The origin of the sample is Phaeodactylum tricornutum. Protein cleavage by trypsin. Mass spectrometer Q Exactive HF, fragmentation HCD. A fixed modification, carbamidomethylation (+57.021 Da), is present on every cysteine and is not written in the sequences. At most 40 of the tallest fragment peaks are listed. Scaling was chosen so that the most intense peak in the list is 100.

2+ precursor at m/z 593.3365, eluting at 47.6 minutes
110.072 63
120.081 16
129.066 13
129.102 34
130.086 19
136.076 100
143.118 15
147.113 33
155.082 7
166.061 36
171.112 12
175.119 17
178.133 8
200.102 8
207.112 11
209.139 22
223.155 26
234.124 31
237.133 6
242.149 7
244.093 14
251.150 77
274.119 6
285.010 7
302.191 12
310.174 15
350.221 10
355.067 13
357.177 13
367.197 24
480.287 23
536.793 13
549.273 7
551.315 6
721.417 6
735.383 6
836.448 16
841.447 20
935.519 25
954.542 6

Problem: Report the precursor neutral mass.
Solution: Taking the proton mass 1.00728 off the m/z and then multiplying by 2 gives 1184.658 Da.

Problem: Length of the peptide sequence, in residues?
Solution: A total of 11 residues.

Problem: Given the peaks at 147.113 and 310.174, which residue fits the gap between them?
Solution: Subtraction gives 163.061, which matches the residue mass of tyrosine (Y) (163.063).

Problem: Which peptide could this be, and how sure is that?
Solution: {"LHVDGAILGYK": 0.99}

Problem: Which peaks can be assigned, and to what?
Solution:
147.113	y1+
310.174	y2+
367.197	y3+
480.287	y4+
721.417	y7+
836.448	y8+
935.519	y9+
536.793	y10++
251.150	b2+
350.221	b3+
129.102	y1-H2O+
130.086	y1-NH3+
223.155	a2+
129.066	int GA
143.118	int LG-CO
171.112	int LG
209.139	int HV-CO
237.133	int HV
242.149	int GAI
244.093	int DGA
357.177	int DGAI
110.072	imm(H)
136.076	imm(Y)

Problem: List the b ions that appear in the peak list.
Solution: b2 and b3.

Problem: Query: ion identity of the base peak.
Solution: You are looking at imm(Y) at m/z 136.076, which corresponds to the immonium ion of tyrosine.

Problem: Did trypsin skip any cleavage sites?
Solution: Zero.